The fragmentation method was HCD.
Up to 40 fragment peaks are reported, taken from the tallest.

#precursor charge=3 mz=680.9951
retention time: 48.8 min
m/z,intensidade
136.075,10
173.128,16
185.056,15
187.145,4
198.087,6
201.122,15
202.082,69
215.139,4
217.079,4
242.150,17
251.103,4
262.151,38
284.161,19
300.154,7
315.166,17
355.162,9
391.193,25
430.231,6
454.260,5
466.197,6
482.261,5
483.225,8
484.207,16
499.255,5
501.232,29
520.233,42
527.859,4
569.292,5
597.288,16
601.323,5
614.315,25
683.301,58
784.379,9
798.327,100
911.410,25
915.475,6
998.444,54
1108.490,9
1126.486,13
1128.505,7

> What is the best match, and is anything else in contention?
{"SNLGEISTLQSLDYEESR": "99%"}

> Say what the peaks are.
136.075 immonium Y, 173.128 internal-IS-CO, 185.056 b2-NH3, 187.145 internal-TL-CO, 201.122 internal-IS, 202.082 b2, 215.139 internal-TL, 242.150 internal-LQ, 262.151 y2, 300.154 internal-LGE, 315.166 b3, 355.162 b4-NH3, 391.193 y3, 430.231 internal-STLQ, 483.225 b5-H2O, 484.207 b5-NH3, 501.232 b5, 520.233 y4, 597.288 b6-NH3, 614.315 b6, 683.301 y5, 784.379 b8-H2O, 798.327 y6, 911.410 y7, 915.475 b9, 998.444 y8, 1108.490 y9-H2O

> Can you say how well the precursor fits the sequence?
Theory gives m/z 680.9955; the error is then -0.6 ppm.

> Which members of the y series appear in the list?
y2, y3, y4, y5, y6, y7 and y8.